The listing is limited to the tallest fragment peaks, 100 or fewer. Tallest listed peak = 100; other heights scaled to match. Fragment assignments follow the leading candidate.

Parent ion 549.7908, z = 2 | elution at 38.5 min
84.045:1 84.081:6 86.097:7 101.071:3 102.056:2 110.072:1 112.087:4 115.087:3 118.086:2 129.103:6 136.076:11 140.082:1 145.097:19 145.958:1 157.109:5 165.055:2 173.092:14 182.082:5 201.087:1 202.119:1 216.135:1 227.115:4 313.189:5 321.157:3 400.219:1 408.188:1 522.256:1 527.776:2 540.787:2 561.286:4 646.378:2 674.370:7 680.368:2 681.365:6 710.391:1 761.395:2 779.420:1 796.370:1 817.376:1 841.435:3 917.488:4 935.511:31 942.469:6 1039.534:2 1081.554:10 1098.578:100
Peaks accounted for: y1 182.082, y6 710.391, y7 841.435, y8 942.469, b5 561.286, b6 674.370, b7 761.395, b8 917.488, y2-NH3 321.157, y3-NH3 408.188, a6 646.378, parent-H2O^2 540.787, parent 1098.578, imm. L/I 86.097, imm. R-NH3 112.087, imm. Y 136.076
Ranked matches:
- RTMTAISRY, 99%
Mods: none
Error: +1.7 ppm
Explained intensity: 54%
Bond coverage: 7 of 8
From protein: Transmembrane protein 44 (TMEM44, Q2T9K0)
Location: 368-376
Observed mass: 1097.567 Da

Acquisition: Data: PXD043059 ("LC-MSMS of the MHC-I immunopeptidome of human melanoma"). The sample material stems from Homo sapiens. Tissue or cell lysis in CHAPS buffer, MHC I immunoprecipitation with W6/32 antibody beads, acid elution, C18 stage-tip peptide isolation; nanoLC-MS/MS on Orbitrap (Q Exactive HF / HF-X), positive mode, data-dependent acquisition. Sample details: extract: MHC class I immunoprecipitated peptides. Was there a digestion step? No, the peptides were measured without protease treatment.